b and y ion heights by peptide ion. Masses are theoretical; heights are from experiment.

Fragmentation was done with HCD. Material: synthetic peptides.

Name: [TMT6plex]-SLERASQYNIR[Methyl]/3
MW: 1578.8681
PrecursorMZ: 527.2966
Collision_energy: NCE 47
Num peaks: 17
189.135 100 y1
302.219 11 y2
317.202 39 b1
358.219 11 b4 2+
393.737 3 b5 2+
416.262 15 y3
430.286 41 b2
437.253 6 b6 2+
501.283 23 b7 2+
511.281 6 y8 2+
559.329 29 b3
579.325 26 y4
582.814 8 b8 2+
639.836 21 b9 2+
707.383 9 y5
794.416 21 y6
865.453 20 y7

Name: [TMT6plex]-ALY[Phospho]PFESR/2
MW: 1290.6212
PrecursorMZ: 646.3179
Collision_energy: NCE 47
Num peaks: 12
175.119 54 y1
262.151 93 y2
301.207 86 b1
391.194 10 y3
414.291 100 b2
538.262 3 y4
635.315 19 y5
657.321 50 b3
754.374 1 b4
878.344 1 y6
901.442 2 b5
991.428 1 y7

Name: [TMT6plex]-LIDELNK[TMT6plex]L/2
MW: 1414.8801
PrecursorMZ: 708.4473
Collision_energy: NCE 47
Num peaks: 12
343.254 90 b1
456.338 25 b2
489.360 22 y2
571.365 100 b3
603.403 25 y3
700.408 50 b4
716.487 9 y4
813.492 12 b5
845.529 7 y5
927.535 9 b6
960.556 8 y6
1073.640 5 y7

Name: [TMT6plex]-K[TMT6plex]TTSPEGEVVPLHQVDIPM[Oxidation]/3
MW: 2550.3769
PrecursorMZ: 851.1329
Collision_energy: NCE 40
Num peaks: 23
166.053 15 y1
263.106 51 y2
344.742 2 b2 2+
376.190 1 y3
395.265 5 b3 2+
438.781 8 b4 2+
551.829 12 b6 2+
580.340 11 b7 2+
587.428 6 b1
644.861 100 b8 2+
688.476 2 b2
694.395 83 b9 2+
743.930 64 b10 2+
792.456 4 b11 2+
848.998 8 b12 2+
876.555 8 b4
917.527 1 b13 2+
1102.651 3 b6
1159.672 2 b7
1288.715 12 b8
1387.783 8 b9
1486.852 7 b10
1696.989 1 b12

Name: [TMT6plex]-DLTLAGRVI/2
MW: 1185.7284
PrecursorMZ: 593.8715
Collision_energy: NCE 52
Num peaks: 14
132.102 7 y1
231.170 12 y2
345.197 100 b1
387.271 3 y3
444.293 4 y4
458.281 42 b2
478.790 1 b7 2+
559.329 62 b3
628.414 5 y6
672.413 21 b4
729.462 8 y7
743.450 7 b5
800.472 4 b6
842.546 6 y8

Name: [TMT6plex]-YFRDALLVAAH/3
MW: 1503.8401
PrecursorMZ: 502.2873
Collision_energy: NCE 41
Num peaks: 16
156.077 100 y1
227.114 11 y2
298.151 4 y3
348.705 3 b3 2+
393.234 4 b1
397.219 2 y4
406.219 11 b4 2+
441.737 8 b5 2+
498.279 18 b6 2+
540.302 3 b2
554.821 33 b7 2+
604.355 19 b8 2+
639.874 9 b9 2+
882.467 2 b5
995.551 5 b6
1108.635 6 b7

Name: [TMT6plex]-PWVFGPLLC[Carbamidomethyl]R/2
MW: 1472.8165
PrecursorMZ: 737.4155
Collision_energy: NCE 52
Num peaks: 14
175.119 79 y1
327.223 9 b1
335.150 19 y2
448.234 9 y3
513.302 100 b2
561.318 2 y4
574.308 2 y9 2+
612.371 76 b3
658.370 7 y5
715.392 8 y6
759.439 23 b4
816.461 41 b5
862.460 7 y7
961.529 2 y8

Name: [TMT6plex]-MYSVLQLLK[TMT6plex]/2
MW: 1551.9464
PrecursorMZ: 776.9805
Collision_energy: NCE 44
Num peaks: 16
361.211 100 b1
376.276 91 y1
489.360 46 y2
524.274 48 b2
602.444 28 y3
611.306 81 b3
710.374 56 b4
730.502 18 y4
823.459 40 b5
843.586 17 y5
942.655 5 y6
951.517 36 b6
1029.687 7 y7
1064.601 10 b7
1177.685 3 b8
1192.750 5 y8

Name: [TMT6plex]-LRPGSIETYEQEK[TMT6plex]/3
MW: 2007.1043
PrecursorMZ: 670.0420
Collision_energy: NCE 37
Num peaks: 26
250.181 8 b2 2+
317.192 4 y3 2+
327.218 8 b4 2+
343.254 8 b1
370.734 19 b5 2+
376.276 100 y1
427.276 12 b6 2+
491.798 77 b7 2+
499.355 12 b2
505.318 77 y2
542.322 58 b8 2+
623.853 38 b9 2+
633.377 88 y3
688.375 81 b10 2+
752.404 31 b11 2+
762.419 69 y4
816.925 23 b12 2+
833.436 8 y12 2+
853.546 8 b6
925.483 73 y5
982.588 31 b7
1026.531 27 y6
1083.636 19 b8
1155.573 8 y7
1246.699 8 b9
1375.742 15 b10

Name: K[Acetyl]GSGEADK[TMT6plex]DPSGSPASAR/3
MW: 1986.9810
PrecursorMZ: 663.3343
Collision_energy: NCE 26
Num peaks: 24
175.119 5 y1
228.134 23 b2
315.166 18 b3
415.212 36 y9 2+
501.278 12 y5
522.780 10 b8 2+
572.267 5 b6
580.293 100 b9 2+
588.310 9 y6
645.331 13 y7
651.354 32 y11 2+
672.336 6 b11 2+
687.294 4 b7
708.868 19 y12 2+
732.363 8 y8
744.386 49 y13 2+
808.908 14 y14 2+
829.416 88 y9
837.418 36 y15 2+
871.923 5 b16 2+
880.934 37 y16 2+
909.445 39 y17 2+
944.443 8 y10
1159.579 12 b9

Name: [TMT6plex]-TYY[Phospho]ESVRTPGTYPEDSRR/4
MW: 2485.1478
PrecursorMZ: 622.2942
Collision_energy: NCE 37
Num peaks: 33
175.119 28 y1
209.630 100 y3 2+
267.143 24 y4 2+
331.218 7 b1
380.191 48 y6 2+
393.191 3 y10 3+
418.252 7 y3
461.723 7 y7 2+
478.908 5 y12 3+
494.281 9 b2
511.930 6 y13 3+
533.279 5 y4
540.757 4 y9 2+
540.941 13 y14 3+
589.283 25 y10 2+
604.781 14 b7 2+
639.807 10 y11 2+
655.305 6 b8 2+
662.322 4 y5
664.965 1 y16 3+
719.320 4 y17 3+
732.342 13 b10 2+
737.311 5 b3
759.374 14 y6
771.353 9 b17 3+
782.866 7 b11 2+
810.908 2 y14 2+
864.398 4 b12 2+
866.353 7 b4
953.385 4 b5
977.445 3 b14 2+
1034.959 8 b15 2+
1052.454 1 b6

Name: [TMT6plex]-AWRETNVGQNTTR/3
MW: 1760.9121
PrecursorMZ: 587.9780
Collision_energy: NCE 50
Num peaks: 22
175.119 100 y1
276.167 13 y2
301.207 56 b1
322.198 8 b3 2+
377.214 7 y3
386.719 3 b4 2+
437.243 5 b5 2+
487.287 30 b2
491.257 10 y4
494.264 26 b6 2+
543.798 5 b7 2+
572.309 10 b8 2+
619.316 5 y5
636.338 4 b9 2+
676.337 24 y6
775.406 7 y7
794.407 2 b12 2+
873.478 3 b5
889.449 7 y8
987.521 9 b6
990.496 7 y9
1119.539 5 y10

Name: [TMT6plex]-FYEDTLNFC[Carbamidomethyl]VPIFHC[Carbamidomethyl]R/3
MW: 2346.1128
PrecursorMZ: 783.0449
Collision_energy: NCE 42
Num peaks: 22
175.119 19 y1
236.608 4 y3 2+
310.142 3 y4 2+
335.150 17 y2
366.684 3 y5 2+
377.239 37 b1
415.211 6 y6 2+
472.209 21 y3
540.302 31 b2
619.277 36 y4
669.345 31 b3
732.361 12 y5
784.371 100 b4
829.414 91 y6
885.419 67 b5
928.482 11 y7
998.503 19 b6
1088.513 9 y8
1112.546 22 b7
1235.581 3 y9
1259.615 2 b8
1349.624 2 y10

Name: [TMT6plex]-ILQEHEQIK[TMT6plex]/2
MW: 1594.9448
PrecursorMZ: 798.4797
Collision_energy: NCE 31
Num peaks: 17
343.254 74 b1
376.276 100 y1
456.338 23 b2
489.360 17 y2
584.397 55 b3
617.418 38 y3
627.356 19 y8 2+
713.440 63 b4
746.461 34 y4
850.498 36 b5
883.520 71 y5
979.541 35 b6
1012.562 34 y6
1107.600 36 b7
1140.621 14 y7
1220.684 42 b8
1253.705 73 y8